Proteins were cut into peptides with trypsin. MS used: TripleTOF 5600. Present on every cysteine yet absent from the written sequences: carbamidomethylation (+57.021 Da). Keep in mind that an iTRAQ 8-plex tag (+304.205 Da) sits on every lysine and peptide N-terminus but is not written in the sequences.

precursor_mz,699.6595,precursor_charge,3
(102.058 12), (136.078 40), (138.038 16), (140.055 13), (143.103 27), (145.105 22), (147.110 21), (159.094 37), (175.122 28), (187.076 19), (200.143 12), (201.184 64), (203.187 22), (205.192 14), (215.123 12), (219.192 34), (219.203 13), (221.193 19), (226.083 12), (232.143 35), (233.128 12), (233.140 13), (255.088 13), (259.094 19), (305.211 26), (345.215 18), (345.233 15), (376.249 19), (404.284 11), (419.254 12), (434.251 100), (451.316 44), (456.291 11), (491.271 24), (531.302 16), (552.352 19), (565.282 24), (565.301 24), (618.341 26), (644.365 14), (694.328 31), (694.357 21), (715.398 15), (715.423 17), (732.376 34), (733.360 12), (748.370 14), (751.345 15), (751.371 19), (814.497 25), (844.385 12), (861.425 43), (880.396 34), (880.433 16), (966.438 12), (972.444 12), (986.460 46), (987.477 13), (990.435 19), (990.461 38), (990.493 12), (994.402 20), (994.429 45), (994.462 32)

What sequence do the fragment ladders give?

A neutral mass of 2095.957 Da follows from the precursor at m/z 699.6595 with charge 3+.

y ladder, read from the C-terminal end, beginning with water plus a proton (19.018):
y1 175.122: +156.104 = R
y2 232.143: +57.021 = G
y4 531.302: +299.159 = possibly L/I + W (order not shown)
y5 618.341: +87.039 = S
y6 732.376: +114.035 = N
y7 861.425: +129.049 = E
y8 990.461: +129.036 = E
Going from the last y ion to the whole peptide (MH+): 1106.50 = residues not identified by this step

b series, N-terminal residue first, counted from a proton (1.007):
b1 434.251: +433.244 = E with the terminal +304.21
b2 565.301: +131.050 = M
b3 694.328: +129.027 = E
b? 880.396: +186.068 = possibly W, or A + D, or E + G (order not shown)
b? 994.429: +114.033 = N

Between the cleavages of b 994.429 and y 990.461, by the precursor mass: 113.08 = L/I

So far the sequence reads EME[gap 186.068]NLEENS[gap 299.159]GR, with masses in place of the unread parts. L = Leu or Ile.

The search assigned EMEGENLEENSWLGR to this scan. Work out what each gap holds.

186.068 Da is GE, whose residues add up to 186.064.
299.159 Da is WL, whose residues add up to 299.163.
Its calculated mass is 2095.979 Da, and the precursor gives 2095.957.

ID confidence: 0.99
Assigned peaks:
175.12,y1 +R
232.14,y2 +G
531.30,y4 +WL
618.34,y5 +S
732.38,y6 +N
861.43,y7 +E
990.46,y8 +E
434.25,b1 +E
565.30,b2 +M
694.33,b3 +E
751.37,b4 +G
880.40,b5 +E
994.43,b6 +N
844.39,y7-NH3
972.44,y8-H2O
733.36,b4-H2O
159.09,W immonium
305.21,tag ion